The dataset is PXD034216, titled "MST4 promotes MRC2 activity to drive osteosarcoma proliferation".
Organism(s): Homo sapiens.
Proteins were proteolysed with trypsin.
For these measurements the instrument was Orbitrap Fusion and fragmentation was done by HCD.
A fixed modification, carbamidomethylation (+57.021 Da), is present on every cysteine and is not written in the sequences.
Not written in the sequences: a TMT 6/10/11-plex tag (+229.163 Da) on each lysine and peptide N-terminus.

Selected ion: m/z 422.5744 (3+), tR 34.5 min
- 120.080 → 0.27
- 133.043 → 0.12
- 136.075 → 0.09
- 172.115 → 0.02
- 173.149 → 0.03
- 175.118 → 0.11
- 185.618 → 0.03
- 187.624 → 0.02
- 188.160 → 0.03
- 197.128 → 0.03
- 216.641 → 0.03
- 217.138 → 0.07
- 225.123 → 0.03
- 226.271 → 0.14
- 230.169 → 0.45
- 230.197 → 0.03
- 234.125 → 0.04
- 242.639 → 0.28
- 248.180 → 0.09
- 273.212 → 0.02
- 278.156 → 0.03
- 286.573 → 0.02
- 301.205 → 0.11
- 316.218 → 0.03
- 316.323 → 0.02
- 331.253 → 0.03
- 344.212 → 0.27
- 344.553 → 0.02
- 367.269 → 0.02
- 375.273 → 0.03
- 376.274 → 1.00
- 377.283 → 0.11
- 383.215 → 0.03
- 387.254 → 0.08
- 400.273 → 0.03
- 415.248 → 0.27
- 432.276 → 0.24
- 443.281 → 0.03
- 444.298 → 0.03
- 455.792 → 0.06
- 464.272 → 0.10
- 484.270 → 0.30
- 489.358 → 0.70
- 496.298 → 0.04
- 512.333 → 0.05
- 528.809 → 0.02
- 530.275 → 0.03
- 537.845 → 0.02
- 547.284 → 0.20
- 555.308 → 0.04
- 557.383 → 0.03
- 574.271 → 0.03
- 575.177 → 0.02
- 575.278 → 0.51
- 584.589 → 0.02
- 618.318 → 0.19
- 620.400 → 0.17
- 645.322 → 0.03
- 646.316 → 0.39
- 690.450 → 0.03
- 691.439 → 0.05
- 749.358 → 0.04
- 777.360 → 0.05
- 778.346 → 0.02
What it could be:
  NACAMLK (secure)
Modifications: only the fixed ones
Calculated mass: 1264.7037 Da
Explained intensity: 60%
Bonds covered: 6 of 6
Protein: GDP-fucose protein O-fucosyltransferase 1 (POFUT1, Q9H488)
Stretches of unproven order: none
Peak labels: 133.04 [C(cam) immonium]; 230.17 [cleaved tag]; 316.22 [a1]; 344.21 [b1]; 376.27 [y1]; 387.25 [a2]; 415.25 [b2]; 489.36 [y2]; 547.28 [a3]; 575.28 [b3]; 618.32 [a4]; 620.40 [y3]; 646.32 [b4]; 691.44 [y4]; 749.36 [a5]; 777.36 [b5]